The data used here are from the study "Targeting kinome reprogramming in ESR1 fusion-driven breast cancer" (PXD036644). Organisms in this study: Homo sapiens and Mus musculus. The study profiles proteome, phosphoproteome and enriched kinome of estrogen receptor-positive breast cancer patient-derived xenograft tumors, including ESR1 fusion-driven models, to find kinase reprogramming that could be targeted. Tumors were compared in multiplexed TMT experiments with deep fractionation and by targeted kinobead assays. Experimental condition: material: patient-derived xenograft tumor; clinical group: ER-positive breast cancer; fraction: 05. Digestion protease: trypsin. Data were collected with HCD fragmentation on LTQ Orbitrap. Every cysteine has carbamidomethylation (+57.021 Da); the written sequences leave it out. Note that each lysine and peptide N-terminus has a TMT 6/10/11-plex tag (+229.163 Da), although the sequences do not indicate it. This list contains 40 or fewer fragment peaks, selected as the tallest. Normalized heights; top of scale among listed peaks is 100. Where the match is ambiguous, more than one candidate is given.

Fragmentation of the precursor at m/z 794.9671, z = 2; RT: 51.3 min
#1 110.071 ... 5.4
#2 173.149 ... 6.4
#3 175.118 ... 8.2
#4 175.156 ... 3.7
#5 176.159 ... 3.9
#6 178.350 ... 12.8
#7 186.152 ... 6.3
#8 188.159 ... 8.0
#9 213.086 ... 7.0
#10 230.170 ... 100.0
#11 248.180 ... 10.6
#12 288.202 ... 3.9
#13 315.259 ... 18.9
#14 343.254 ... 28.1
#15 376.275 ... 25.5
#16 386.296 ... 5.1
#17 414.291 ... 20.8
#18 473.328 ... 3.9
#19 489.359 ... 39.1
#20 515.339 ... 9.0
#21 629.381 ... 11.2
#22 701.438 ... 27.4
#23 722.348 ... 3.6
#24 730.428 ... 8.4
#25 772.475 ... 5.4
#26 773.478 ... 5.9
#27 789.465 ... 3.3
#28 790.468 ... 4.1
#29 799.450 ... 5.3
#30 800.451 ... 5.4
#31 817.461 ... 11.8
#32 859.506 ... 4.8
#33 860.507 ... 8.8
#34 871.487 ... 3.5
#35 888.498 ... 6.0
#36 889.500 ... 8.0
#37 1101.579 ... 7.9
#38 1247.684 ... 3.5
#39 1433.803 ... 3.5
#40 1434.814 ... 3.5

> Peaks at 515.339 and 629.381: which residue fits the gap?
The difference is 114.042, which corresponds to asparagine (N), residue mass 114.043.

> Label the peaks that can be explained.
376.275 (y1+ +K) | 489.359 (y2+ +L) | 701.438 (y4+ +PD) | 772.475 (y5+ +A) | 859.506 (y6+ +S) | 343.254 (b1+ +L) | 414.291 (b2+ +A) | 515.339 (b3+ +T) | 629.381 (b4+ +N) | 730.428 (b5+ +T) | 817.461 (b6+ +S) | 888.498 (b7+ +A) | 799.450 (b6-H2O+) | 315.259 (a1+) | 386.296 (a2+) | 789.465 (a6+) | 860.507 (a7+) | 213.086 (int. PD) | 230.170 (cleaved tag) | 800.451 (b6-H2O+ 13C)

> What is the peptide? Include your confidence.
LATNTSAPDLK [99%]

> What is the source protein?
Microtubule-associated protein 4 (MAP4, P27816, Homo sapiens), residues 923 to 933.

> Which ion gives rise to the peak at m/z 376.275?
m/z 376.275 represents y1+, namely the last residue (K), charge 1+.

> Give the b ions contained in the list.
b1, b2, b3, b4, b5, b6 and b7.